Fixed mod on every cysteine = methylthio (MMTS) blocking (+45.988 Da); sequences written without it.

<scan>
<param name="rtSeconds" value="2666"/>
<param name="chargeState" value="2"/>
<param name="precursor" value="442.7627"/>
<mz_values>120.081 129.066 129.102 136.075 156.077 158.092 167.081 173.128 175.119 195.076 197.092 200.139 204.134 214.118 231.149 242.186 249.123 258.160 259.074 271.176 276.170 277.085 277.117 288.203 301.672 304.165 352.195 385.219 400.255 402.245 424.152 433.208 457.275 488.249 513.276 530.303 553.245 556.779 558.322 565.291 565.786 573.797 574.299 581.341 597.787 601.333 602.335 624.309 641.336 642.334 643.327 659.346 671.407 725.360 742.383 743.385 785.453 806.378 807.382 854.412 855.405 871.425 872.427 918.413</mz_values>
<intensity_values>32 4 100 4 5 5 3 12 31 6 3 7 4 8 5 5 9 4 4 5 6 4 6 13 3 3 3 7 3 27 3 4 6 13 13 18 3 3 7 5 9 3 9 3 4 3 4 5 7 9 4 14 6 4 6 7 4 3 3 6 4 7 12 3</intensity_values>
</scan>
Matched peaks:
y2 +GK	204.134
y4 +PV	400.255
y5 +G	457.275
y6 +T	558.322
y7 +L	671.407
y8 +N	785.453
b2 +VN	214.118
y1-H2O	129.102
b2-NH3	197.092
b6-NH3	565.291
Top candidate: VNLTGPVGK (90%)
Mods: none
Formula: C39H69N11O12
Precursor mass error: -2.1 ppm
Backbone bonds with an ion: 6 of 8
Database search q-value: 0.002
Neutral mass: 883.511 Da
Probably mixed in: IKFEM[Oxidation]EQNLR, charge 3, m/z 441.89; its peaks: y1 175.119, b2 242.186, y2 288.203, y3 402.245, y4 530.303, y5 659.346, y6 806.378

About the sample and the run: Taxon: Marchantia polymorpha. Protein digestion was performed with trypsin. The mass spectrometer used was Orbitrap Exploris 480, with HCD as the fragmentation method.